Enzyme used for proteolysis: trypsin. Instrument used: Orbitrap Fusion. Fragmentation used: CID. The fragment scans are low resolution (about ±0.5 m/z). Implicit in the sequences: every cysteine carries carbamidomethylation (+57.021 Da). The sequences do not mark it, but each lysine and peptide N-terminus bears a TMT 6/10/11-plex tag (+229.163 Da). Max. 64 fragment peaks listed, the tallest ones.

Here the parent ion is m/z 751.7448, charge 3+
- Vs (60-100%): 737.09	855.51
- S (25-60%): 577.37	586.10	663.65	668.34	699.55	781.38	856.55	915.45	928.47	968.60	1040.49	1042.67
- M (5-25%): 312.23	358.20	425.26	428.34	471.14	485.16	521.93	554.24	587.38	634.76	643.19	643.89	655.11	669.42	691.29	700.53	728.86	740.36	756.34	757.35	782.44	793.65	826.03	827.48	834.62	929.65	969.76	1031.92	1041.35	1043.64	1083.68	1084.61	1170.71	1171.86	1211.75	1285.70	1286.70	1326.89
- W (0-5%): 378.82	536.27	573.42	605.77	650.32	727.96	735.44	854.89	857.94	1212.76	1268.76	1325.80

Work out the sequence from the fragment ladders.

Precursor m/z = 751.7448, charge = 3+, neutral mass = 2252.213 Da.

The y-ion series, read from the C-terminus, with a start of 19.018 (water plus a proton):
y2 312.23: +293.21 = tentatively H + R, order unknown
y3 425.26: +113.03 = L/I
y4 554.24: +128.98 = E
y5 668.34: +114.10 = N
y6 781.38: +113.04 = L/I
y7 928.47: +147.09 = F
y8 1042.67: +114.20 = N
y9 1170.71: +128.04 = Q
y10 1285.70: +114.99 = D
Beyond the last y ion, up to the whole peptide (MH+): 967.52 = an unread stretch

b series, read from the N-terminus, beginning at a proton (1.007):
b2 471.14: +470.13 = tentatively L/I + Q, after taking off the terminal +229.16, order unknown
b4 699.55: +228.41 = tentatively D + L/I, or E + V, or M + P, or N + N, order unknown
b5 756.34: +56.79 = G
b6 855.51: +99.17 = V
b7 968.60: +113.09 = L/I
b8 1083.68: +115.08 = D
b9 1211.75: +128.07 = Q
b10 1325.80: +114.05 = N

These singly charged ions give only part of the sequence: {470.13}{228.41}GVLDQNFLNEL{293.21}. Read L as L or I.

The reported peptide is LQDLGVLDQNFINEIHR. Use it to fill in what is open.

470.13 = (tmt)-LQ (calculated 470.306)
228.41 = DL (calculated 228.111)
293.21 = HR (calculated 293.160)
The peptide's calculated mass is 2252.212 Da.

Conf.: very high
Fragment assignments: 312.23 [y2], 425.26 [y3], 554.24 [y4], 668.34 [y5], 781.38 [y6], 928.47 [y7], 1042.67 [y8], 521.93 [y8^2], 1170.71 [y9], 586.10 [y9^2], 1285.70 [y10], 643.19 [y10^2], 834.62 [y14^2], 471.14 [b2], 699.55 [b4], 756.34 [b5], 855.51 [b6], 428.34 [b6^2], 968.60 [b7], 1083.68 [b8], 1211.75 [b9], 1325.80 [b10], 663.65 [b10^2], 737.09 [b11^2], 793.65 [b12^2], 915.45 [b14^2], 1040.49 [b16^2], 536.27 [y4-H2O], 650.32 [y5-H2O], 740.36 [y12-H2O^2], 727.96 [b11-H2O^2], 827.48 [a6], 691.29 [y11-NH3^2 or y11-H2O^2], 669.42 [y5+i], 700.53 [b4+i], 757.35 [b5+i], 782.44 [y6+i], 856.55 [b6+i], 929.65 [y7+i], 969.76 [b7+i], 1043.64 [y8+i], 1212.76 [b9+i], 1286.70 [y10+i]